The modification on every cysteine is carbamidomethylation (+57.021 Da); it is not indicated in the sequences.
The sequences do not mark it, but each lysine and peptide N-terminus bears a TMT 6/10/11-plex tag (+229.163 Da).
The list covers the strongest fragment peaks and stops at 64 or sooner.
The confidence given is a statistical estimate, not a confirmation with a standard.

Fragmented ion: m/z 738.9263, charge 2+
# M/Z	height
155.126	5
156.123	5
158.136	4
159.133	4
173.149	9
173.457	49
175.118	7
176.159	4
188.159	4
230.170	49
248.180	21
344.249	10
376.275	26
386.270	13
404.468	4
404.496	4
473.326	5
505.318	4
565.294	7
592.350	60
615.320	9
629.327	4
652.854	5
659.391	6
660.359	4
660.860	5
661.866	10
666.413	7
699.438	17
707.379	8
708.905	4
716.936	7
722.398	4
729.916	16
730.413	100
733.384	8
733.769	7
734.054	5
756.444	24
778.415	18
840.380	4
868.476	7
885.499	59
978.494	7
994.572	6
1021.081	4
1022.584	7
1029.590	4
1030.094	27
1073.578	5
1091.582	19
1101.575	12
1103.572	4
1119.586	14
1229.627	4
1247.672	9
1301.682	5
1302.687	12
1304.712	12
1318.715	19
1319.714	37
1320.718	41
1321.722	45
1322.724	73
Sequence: RLAEADSEK (confidence 99%)
Modified residues: only the fixed ones
Formula: C57[13C]8H111N15[15N]2O21
Species: Homo sapiens
Residues the ladder does not order: A3-E4
Ion assignments:
prec-NH3++	730.413
y3+	592.350
b6+	885.499
tag ion	230.170
y1+	376.275
y8+	1091.582
y5+	778.415
b4+	699.438
prec-H2O++	729.916
b1+	386.270
b8+	1101.575
y4+	707.379
y7+	978.494
b6-NH3+	868.476
a8+	1073.578
y2+	505.318

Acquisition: Source organism: Homo sapiens. Sample conditions: material: sperm from semen; clinical group: normal. The digestion used trypsin. Which instrument and fragmentation? Orbitrap Fusion and HCD.